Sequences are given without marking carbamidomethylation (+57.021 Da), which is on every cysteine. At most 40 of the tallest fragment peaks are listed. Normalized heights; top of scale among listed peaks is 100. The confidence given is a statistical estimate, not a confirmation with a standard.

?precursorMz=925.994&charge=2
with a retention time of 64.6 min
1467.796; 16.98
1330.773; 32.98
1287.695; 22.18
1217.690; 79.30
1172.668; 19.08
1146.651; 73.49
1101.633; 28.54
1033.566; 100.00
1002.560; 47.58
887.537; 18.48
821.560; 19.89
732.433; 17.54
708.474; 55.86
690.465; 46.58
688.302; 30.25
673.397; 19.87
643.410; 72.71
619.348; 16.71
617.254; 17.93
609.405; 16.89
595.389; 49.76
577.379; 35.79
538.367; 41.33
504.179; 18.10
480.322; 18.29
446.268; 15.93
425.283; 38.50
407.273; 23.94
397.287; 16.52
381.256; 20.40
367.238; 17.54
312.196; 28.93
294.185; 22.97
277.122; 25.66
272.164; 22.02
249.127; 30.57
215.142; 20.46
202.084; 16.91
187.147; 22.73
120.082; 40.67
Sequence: NSN(+0.98)GFLAISDVLNSSIAK
Reliability: highly likely, 85%
Modified residues: deamidation on N3
Formula: C80H131N21O29
Matched intensity: 35%
Backbone bonds with an ion: 7 of 17
Species: Carnobacterium maltaromaticum
Assigned peaks: F immonium at 120.082, b2 at 202.084, int AIS at 272.164, b5-17 at 504.179, y6 at 619.348, b7-17 at 688.302, y7 at 732.433, y10 at 1033.566, y11 at 1146.651, y12 at 1217.690, y13 at 1330.773

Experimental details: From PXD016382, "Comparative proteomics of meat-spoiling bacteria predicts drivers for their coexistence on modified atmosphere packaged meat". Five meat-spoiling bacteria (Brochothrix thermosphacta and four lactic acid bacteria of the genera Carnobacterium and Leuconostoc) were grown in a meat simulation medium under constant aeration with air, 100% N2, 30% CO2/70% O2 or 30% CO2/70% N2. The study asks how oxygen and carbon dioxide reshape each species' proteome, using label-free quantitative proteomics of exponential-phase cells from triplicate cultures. Conditions of this sample: material: bacterial cells; medium: meat simulation medium; time: exponential growth phase. The digesting enzyme was trypsin. Instrument: Q Exactive HF-X; fragmentation: HCD.